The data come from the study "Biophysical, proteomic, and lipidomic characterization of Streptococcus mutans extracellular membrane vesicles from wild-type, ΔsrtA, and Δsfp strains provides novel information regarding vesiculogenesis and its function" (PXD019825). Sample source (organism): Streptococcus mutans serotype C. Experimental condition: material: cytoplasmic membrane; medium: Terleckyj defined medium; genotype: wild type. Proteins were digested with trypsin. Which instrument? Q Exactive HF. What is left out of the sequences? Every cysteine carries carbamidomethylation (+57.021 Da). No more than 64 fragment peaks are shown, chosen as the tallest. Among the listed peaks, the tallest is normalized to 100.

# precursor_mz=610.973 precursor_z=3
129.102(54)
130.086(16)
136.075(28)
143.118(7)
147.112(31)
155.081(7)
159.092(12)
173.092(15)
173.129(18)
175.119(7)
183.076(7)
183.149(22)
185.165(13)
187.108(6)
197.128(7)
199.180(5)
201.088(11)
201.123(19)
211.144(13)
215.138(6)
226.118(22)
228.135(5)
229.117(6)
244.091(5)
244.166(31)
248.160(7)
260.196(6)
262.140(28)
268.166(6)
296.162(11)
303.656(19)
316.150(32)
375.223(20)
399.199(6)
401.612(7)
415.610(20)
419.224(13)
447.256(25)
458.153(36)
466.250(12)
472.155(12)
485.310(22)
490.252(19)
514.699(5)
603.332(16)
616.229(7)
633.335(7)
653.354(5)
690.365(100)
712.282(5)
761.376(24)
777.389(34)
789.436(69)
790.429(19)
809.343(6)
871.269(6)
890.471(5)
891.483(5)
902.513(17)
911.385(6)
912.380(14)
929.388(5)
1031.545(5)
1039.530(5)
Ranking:
- EAIGNNSNELVSLDLDK	secure
Formula: C76H127N21O31
Calculated monoisotopic mass: 1829.9007 Da
Intensity explained: 46%
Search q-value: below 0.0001
Protein's organism: Streptococcus mutans
Neutral mass: 1829.897 Da
Residues whose order the peaks leave open: E1-A2, I3-N8
Identified fragments:
y1 +K 147.112
y2 +D 262.140
y3 +L 375.223
y4 +D 490.252
y5 +L 603.332
y6 +S 690.365
y7 +V 789.436
y8 +L 902.513
y9 +E 1031.545
b2 +EA 201.088
b9 929.388
y1-H2O 129.102
y1-NH3 130.086
b2-H2O 183.076
b3-H2O 296.162
b9-H2O 911.385
b9-NH3 912.380
a2 173.092
int. SLD 316.150
int. IGNN 399.199